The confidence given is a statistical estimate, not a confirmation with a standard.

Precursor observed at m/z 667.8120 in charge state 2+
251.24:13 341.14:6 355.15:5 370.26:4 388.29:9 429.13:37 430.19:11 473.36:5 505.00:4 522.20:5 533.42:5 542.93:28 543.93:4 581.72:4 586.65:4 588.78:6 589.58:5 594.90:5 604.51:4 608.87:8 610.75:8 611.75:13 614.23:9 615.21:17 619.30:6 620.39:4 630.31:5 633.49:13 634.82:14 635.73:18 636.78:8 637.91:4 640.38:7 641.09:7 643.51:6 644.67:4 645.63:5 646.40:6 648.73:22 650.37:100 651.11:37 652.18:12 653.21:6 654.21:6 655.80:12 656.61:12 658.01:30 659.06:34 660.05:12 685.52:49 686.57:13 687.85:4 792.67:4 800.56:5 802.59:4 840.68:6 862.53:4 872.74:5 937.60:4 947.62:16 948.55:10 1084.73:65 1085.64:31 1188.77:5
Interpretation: LHHFDPDYYK
Estimated confidence: 0.99
Modifications: none | Calculated mass: 1333.6091 Da | Backbone bonds with an ion: 7 of 9 | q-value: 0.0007 | Taxon: Selaginella moellendorffii | Measured neutral mass: 1333.609 Da | Order not fixed by the main ion series: P6-D7
Peak annotations:
251.24 13 b2
341.14 6 unassigned
355.15 5 unassigned
370.26 4 b3-H2O
388.29 9 b3
429.13 37 unassigned
430.19 11 unassigned
473.36 5 y3
505.00 4 unassigned
522.20 5 unassigned
533.42 5 unassigned
542.93 28 y8(2+)
543.93 4 unassigned
581.72 4 unassigned
586.65 4 unassigned
588.78 6 unassigned
589.58 5 unassigned
594.90 5 unassigned
604.51 4 unassigned
608.87 8 unassigned
610.75 8 unassigned
611.75 13 y9(2+)
614.23 9 unassigned
615.21 17 unassigned
619.30 6 unassigned
620.39 4 unassigned
630.31 5 unassigned
633.49 13 unassigned
634.82 14 unassigned
635.73 18 unassigned
636.78 8 unassigned
637.91 4 unassigned
640.38 7 unassigned
641.09 7 unassigned
643.51 6 unassigned
644.67 4 unassigned
645.63 5 unassigned
646.40 6 unassigned
648.73 22 unassigned
650.37 100 b5
651.11 37 unassigned
652.18 12 unassigned
653.21 6 unassigned
654.21 6 unassigned
655.80 12 unassigned
656.61 12 unassigned
658.01 30 unassigned
659.06 34 p-H2O(2+)
660.05 12 unassigned
685.52 49 y5
686.57 13 y5+i
687.85 4 unassigned
792.67 4 unassigned
800.56 5 y6
802.59 4 unassigned
840.68 6 unassigned
862.53 4 b7
872.74 5 unassigned
937.60 4 unassigned
947.62 16 y7
948.55 10 y7+i
1084.73 65 y8
1085.64 31 y8+i
1188.77 5 b9

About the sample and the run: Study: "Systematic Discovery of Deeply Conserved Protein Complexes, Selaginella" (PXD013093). The specimen is from Selaginella moellendorffii. Sample details: run type: fraction series; material: green tissue; extract: native protein extract, size exclusion chromatography; fraction: SEC fraction 12. Protease used: trypsin. Acquisition instrument: Orbitrap Fusion Lumos. Fragments were measured at unit resolution, so match them within 0.5 m/z.